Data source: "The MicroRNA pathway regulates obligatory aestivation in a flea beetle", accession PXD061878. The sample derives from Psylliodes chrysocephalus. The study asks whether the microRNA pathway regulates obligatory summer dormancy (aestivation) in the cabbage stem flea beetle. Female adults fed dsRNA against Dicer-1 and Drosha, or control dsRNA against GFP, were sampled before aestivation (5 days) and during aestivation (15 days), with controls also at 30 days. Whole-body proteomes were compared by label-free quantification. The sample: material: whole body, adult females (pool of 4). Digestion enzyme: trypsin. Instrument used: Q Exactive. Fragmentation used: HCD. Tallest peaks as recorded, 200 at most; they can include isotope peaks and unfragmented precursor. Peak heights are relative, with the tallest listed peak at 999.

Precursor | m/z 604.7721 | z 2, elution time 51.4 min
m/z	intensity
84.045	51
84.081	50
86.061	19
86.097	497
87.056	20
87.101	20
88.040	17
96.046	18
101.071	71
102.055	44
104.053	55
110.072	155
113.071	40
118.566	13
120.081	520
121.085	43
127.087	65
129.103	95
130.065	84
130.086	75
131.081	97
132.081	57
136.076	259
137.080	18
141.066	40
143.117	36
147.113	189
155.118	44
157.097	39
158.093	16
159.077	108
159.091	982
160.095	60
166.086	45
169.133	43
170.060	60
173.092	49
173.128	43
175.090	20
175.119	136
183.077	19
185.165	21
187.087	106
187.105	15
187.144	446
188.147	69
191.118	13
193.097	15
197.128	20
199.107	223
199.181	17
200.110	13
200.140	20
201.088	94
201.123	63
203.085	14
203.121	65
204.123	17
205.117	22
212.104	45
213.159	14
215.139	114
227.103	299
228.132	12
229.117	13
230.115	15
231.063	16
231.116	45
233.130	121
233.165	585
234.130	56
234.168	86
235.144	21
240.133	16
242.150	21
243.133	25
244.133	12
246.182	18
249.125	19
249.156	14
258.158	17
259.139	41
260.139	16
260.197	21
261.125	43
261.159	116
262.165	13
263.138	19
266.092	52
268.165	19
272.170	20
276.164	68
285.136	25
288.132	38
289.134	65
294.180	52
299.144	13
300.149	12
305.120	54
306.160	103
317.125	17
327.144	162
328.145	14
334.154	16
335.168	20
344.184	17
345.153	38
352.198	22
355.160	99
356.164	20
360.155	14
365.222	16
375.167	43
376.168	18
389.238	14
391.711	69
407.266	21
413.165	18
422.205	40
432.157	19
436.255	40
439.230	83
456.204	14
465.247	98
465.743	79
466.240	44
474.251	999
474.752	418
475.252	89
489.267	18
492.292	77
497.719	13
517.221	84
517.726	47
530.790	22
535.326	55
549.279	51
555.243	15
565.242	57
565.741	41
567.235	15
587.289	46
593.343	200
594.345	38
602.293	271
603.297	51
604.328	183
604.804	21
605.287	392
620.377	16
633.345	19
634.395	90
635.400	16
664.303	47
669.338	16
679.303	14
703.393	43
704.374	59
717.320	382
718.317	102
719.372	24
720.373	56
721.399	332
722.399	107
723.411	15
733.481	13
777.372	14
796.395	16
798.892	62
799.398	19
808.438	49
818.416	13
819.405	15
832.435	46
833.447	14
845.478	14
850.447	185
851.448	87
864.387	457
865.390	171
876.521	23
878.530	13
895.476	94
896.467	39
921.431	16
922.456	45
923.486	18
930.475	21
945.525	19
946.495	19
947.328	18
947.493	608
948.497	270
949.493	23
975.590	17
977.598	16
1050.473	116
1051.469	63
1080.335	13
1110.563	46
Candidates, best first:
  GTWFDYYTR (prob. 0.99)
Modified residues: none
Chemical formula: C58H73N13O16
Mass error: -0.1 ppm
Bond coverage: 7 of 8
From protein: P-type domain-containing protein (PSYICH_LOCUS518, A0A9P0G2X7)
Order taken from the database: G1-T2
Peak labels:
  88.040 Imm-D
  120.081 Imm-F
  121.085 Imm-F isotope
  131.081 a2
  136.076 Imm-Y
  137.080 Imm-Y isotope
  141.066 b2-H2O
  158.093 y1-NH3
  159.077 b2
  159.091 Imm-W
  160.095 Imm-W isotope
  175.119 y1
  258.158 y2-H2O
  259.139 y2-NH3
  276.164 y2
  327.144 b3-H2O
  328.145 b3-H2O isotope
  345.153 b3
  422.205 y3-NH3
  439.230 y3
  517.221 y7-NH3 2+
  517.726 y7-NH3 2+ isotope
  602.293 y4
  603.297 y4 isotope
  717.320 y5
  864.387 y6
  865.390 y6 isotope
  1050.473 y7
  1051.469 y7 isotope
Further peaks fit a co-eluting peptide: MADSGGTDDDDVVVAAFK/3 at m/z 604.94, with y1 147.113, b2 203.085, y2 294.180, y4 436.255, y5 535.326, y6 634.395, b11 1080.335